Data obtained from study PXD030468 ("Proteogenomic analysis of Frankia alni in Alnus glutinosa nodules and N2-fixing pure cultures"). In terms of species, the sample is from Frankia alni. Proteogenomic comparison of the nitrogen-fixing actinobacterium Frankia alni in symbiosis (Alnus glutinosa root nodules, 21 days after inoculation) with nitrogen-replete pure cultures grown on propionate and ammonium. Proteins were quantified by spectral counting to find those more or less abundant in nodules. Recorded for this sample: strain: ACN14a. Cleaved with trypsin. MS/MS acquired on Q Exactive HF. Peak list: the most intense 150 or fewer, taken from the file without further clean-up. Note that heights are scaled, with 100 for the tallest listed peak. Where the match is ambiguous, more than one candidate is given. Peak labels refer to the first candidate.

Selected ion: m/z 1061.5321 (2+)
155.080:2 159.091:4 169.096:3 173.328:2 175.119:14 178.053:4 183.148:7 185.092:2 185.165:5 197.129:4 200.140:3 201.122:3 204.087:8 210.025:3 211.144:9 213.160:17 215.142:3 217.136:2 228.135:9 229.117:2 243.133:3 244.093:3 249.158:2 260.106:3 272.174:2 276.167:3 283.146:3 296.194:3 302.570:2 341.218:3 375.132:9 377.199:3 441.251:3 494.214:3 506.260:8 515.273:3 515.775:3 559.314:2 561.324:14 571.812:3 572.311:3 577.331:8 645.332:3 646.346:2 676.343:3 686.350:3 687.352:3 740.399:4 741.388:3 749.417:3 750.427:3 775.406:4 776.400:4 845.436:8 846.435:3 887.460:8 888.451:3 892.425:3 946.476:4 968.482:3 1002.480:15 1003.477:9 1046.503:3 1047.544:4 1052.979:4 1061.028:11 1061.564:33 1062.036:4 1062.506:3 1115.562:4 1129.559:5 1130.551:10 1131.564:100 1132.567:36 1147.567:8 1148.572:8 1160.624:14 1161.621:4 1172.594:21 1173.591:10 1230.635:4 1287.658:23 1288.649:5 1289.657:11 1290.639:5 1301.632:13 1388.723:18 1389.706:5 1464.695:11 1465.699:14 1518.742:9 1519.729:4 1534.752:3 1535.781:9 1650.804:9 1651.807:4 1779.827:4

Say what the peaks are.
| m/z | ion |
|---|---|
| 1131.564 | y10+ |
| 1132.567 | y10+ M+1 |
| 1287.658 | y12+ |
| 1388.723 | y13+ |
| 213.160 | b2+ |
| 561.324 | y5+ |
| 175.119 | y1+ |
| 1650.804 | y15+ |
| 1535.781 | y14+ |
| 375.132 | internal-MQD |
| 1518.742 | y14-NH3+ |
| 185.165 | a2+ |
| 775.406 | y7+ |
| 197.129 | internal-VP |
| 1230.635 | y11+ |
| 1651.807 | y15+ M+1 |
| 676.343 | y6+ |
| 892.425 | b8+ |
| 244.093 | internal-QD |
| 260.106 | internal-MQ |
| 686.350 | y13-NH3++ |
| 377.199 | y3+ |
| 201.122 | internal-DL-CO |
| 229.117 | internal-DL |

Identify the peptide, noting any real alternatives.
VIMQDFTGVPC[+57.0215]VVDLAAMR [0.99]

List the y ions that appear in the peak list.
y1, y3, y5, y6, y7, y10, y11, y12, y13, y14 and y15.